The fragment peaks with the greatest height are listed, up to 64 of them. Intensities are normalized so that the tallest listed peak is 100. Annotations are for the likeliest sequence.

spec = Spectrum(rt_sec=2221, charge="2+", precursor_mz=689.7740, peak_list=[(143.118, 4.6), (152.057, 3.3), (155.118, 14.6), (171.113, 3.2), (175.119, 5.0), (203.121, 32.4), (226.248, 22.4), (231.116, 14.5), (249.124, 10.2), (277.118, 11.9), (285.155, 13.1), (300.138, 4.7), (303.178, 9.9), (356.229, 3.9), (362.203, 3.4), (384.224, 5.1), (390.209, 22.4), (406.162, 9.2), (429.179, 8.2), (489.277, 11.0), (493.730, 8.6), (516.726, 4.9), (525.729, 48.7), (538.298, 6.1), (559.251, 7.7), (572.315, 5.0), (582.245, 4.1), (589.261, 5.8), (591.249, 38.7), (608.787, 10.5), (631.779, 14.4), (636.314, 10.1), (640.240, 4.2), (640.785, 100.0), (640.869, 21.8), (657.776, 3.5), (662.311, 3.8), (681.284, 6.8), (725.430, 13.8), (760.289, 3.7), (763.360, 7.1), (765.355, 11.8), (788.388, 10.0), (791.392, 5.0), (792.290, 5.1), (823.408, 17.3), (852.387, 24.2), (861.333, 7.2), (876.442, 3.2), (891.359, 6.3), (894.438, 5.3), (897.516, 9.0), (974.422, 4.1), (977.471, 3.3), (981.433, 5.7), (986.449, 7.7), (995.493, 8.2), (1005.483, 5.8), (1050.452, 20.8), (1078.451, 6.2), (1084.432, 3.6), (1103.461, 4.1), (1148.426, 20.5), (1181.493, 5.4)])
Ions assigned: 175.119 is y1; 303.178 is y3; 390.209 is y4; 489.277 is y5; 636.314 is y6; 765.355 is y7; 852.387 is y8; 981.433 is y9; 1148.426 is y10; 640.240 is y11++; 231.116 is b2; 572.315 is y6-CH4SO; 788.388 is y8-CH4SO; 1050.452 is y10-H3PO4; 1084.432 is y10-CH4SO; 525.729 is y10-H3PO4++; 1181.493 is y11-H3PO4; 591.249 is y11-H3PO4++; 300.138 is b3-H3PO4; 429.179 is b4-H3PO4; 792.290 is b7-H3PO4; 891.359 is b8-H3PO4; 203.121 is a2; 640.785 is precursor-H3PO4++; 657.776 is precursor-CH4SO++
Best hit: VMS[Phospho]ESEM[Oxidation]VSGAR [high, 99%]
Modified residues: phosphorylation on S3 and oxidation on M7 | Elemental formula: C50H88N15O24PS2 | Theoretical neutral mass: 1377.5306 Da | Explained intensity: 58% | Backbone bonds with an ion: 10 of 11 | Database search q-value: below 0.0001 | Observed mass: 1377.533 Da

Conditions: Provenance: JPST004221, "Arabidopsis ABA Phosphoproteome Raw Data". Sample from Arabidopsis thaliana. Sample details: strain: Col-0; genotype: wild type; material: root; treatment: abscisic acid (ABA); dose: 50 µM; time: 0 min; extract: phosphopeptide enrichment (HAMMOC). Enzymatic digestion was performed using trypsin. Precursors were fragmented using HCD; instrument: Q Exactive.